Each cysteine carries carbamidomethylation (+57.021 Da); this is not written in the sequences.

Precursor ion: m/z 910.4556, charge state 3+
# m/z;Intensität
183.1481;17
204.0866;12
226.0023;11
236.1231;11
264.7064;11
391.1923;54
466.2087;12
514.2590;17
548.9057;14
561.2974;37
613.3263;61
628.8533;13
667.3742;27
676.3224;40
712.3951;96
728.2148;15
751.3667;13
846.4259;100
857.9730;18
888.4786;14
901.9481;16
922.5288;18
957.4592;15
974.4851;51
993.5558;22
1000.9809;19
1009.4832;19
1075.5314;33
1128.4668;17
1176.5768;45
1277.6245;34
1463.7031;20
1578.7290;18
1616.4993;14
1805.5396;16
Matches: {"VDK[Glutaryl]GVVPLAGTDGETTTQGLDGLSER": 0.85}
Modifications: glutarylation on K3 | Molecular formula: C114H189N31O46 | Monoisotopic mass: 2728.3403 Da | Mass error: +1.7 ppm | Explained intensity: 74% | Backbone bonds with an ion: 15 of 25 | Protein: Fructose-bisphosphate aldolase C (ALDOC, P09972) | Order not shown by the fragments: V1-G4, P7-L8, G10-T11, G13-E14, G19-L20, G22-L23, S24-R26
Ions assigned: 391.1923 y3 | 514.2590 b4 | 561.2974 y5 | 613.3263 b5 | 676.3224 y6 | 712.3951 b6 | 846.4259 y8 | 922.5288 b8 | 957.4592 y9-NH3 | 974.4851 y9 | 993.5558 b9 | 1000.9809 y20-NH3++ | 1009.4832 y20++ | 1075.5314 y10 | 1176.5768 y11 | 1277.6245 y12 | 1463.7031 y14 | 1578.7290 y15

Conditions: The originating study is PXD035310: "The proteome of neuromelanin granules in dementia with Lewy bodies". Organism of origin: Homo sapiens. Exploratory study of the proteome of neuromelanin granules and the surrounding substantia nigra tissue, isolated by laser microdissection from post-mortem brains of dementia with Lewy bodies cases and healthy controls. Global label-free data-dependent proteomics was validated by targeted parallel reaction monitoring. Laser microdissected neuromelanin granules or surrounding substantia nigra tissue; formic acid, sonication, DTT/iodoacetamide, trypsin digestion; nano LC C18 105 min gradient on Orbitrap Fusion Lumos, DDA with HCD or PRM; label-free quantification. Proteins were subjected to digestion with trypsin. The spectra come from Orbitrap Fusion Lumos, and fragmentation was by HCD.